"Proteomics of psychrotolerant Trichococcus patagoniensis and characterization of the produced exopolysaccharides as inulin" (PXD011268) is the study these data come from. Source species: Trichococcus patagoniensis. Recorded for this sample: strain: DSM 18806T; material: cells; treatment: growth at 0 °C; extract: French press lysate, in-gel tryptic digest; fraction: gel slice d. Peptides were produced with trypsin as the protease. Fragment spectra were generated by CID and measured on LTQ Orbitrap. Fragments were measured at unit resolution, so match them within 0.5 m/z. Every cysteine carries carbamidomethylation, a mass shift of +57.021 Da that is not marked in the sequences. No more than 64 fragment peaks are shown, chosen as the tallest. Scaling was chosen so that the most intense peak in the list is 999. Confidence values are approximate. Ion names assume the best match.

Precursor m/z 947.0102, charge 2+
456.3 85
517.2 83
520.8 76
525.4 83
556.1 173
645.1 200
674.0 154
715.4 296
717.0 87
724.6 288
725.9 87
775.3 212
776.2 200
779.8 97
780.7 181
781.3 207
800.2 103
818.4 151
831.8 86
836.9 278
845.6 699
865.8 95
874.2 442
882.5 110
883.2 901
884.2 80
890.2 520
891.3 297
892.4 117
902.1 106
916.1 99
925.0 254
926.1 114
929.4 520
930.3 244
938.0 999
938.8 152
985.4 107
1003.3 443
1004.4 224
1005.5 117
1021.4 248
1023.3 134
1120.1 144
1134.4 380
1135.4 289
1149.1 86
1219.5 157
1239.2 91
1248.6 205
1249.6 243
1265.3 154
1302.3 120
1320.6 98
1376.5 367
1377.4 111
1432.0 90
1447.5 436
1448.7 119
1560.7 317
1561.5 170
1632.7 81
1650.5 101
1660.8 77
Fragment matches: 938.0 = prec-H2O++, 845.6 = b15++, 890.2 = b8+, 1003.3 = y9+, 874.2 = b16++, 1447.5 = b13+, 1134.4 = b10+, 1376.5 = b12+, 1560.7 = b14+, 891.3 = b8+ isotope, 1135.4 = b10+ isotope, 1021.4 = b9+, 1004.4 = y9+ isotope, 775.3 = b7+, 1248.6 = b11+, 645.1 = y6+, 1561.5 = b14+ isotope, 1219.5 = y11+, 674.0 = b6+, 1377.4 = b12+ isotope, 985.4 = y9-H2O+, 456.3 = b4+, 517.2 = y5+, 1632.7 = y15-NH3+
Peptide: SRLVSMTDMLNKALEGK (0.99)
Elemental formula: C79H141N23O26S2
Precursor mass error: +10.5 ppm
Explained intensity: 52%
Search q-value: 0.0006
Precursor neutral mass: 1892.006 Da
Residues the ladder does not order: S1-V4, S5-M6